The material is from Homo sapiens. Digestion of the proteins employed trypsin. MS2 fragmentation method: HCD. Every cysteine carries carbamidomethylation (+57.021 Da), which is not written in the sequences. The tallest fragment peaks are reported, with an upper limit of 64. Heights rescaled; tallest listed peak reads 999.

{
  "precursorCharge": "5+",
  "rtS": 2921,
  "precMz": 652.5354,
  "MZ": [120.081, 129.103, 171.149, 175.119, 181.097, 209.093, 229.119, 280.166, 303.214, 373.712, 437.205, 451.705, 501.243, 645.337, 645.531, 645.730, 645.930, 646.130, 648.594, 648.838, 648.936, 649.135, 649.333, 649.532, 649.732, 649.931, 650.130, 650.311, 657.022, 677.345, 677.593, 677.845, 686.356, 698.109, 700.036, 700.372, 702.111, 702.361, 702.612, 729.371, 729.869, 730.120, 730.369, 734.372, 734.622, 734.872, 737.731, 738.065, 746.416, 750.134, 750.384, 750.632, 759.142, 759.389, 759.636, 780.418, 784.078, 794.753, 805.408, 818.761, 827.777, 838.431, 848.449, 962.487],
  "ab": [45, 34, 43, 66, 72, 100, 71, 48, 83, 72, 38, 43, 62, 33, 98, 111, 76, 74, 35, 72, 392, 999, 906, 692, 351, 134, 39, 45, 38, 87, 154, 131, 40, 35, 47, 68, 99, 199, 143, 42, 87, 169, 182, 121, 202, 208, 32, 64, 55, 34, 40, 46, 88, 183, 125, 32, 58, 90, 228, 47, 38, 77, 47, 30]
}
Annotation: y1 +R = 175.119 | y2 +K = 303.214 | y6 = 746.416 | y6^2+ = 373.712 | y8 +SE = 962.487 | y16^3+ = 657.022 | y17^3+ +E = 700.036 | y18^3+ +L = 737.731 | y19^3+ +Q = 780.418 | y20^3+ +D = 818.761 | b2-17 = 209.093 | b4-17 = 437.205 | b6-18 = 650.311 | b8-18^2+ = 451.705 | p-18^5+ = 648.936 | p-17^5+ = 649.135 | imm. F = 120.081 | p-17^5+ isotope = 649.333 | p-17^5+ 2nd isotope = 649.532 | p-17^5+ 3rd isotope = 649.732 | y17^3+ isotope = 700.372 | y18^3+ isotope = 738.065
Candidates:
* QPVEVDHDQLEQFRTLLFTSEGEKEKR | strong
Modifications: none
Molecular formula: C142H224N40O48
Calculated mass: 3257.6317 Da
Intensity explained: 52%
Species: Homo sapiens